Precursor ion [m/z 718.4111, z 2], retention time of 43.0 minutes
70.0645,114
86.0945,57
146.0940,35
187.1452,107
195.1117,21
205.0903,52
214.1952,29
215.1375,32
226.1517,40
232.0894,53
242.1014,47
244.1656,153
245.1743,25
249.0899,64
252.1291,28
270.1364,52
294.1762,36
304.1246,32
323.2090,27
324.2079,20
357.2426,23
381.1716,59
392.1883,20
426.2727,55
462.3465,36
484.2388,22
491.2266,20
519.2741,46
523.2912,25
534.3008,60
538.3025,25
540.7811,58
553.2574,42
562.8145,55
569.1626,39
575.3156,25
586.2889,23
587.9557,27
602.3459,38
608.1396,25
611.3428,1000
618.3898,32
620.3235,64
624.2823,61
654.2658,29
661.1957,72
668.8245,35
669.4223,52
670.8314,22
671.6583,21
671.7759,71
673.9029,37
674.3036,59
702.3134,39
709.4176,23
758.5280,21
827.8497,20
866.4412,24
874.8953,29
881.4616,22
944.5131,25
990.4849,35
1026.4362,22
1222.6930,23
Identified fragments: 611.34 (y12++), 244.17 (y2+), 70.06 (imm(P)), 187.15 (a2+), 534.30 (y10++), 86.09 (imm(L/I)), 562.81 (y11++), 669.42 (y6+), 553.26 (int PGPVSD), 226.15 (y2-H2O+), 602.35 (y12-H2O++), 294.18 (b3-H2O+), 215.14 (b2+), 709.42 (prec-H2O++), 357.24 (y3+)
Peptide matches:
- TLPGPVSDPSKLPK | 0.90
Chemical formula: C65H110N16O20
Theoretical neutral mass: 1434.8082 Da
Share of listed intensity explained: 51%
Backbone bonds with an ion: 6 of 13
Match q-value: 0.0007
From protein: Glutamine synthetase (L484_004957, W9SA98)
Position in protein: 39-52
Precursor neutral mass: 1434.808 Da

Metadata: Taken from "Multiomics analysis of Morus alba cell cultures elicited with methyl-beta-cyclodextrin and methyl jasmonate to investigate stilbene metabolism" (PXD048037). Organism of origin: Morus alba. Recorded for this sample: material: suspension culture cells; extract: total protein, phenol extraction, tryptic digest. Digestion enzyme: trypsin. How were the spectra acquired? On 6550 iFunnel Q-TOF LC/MS, using CID.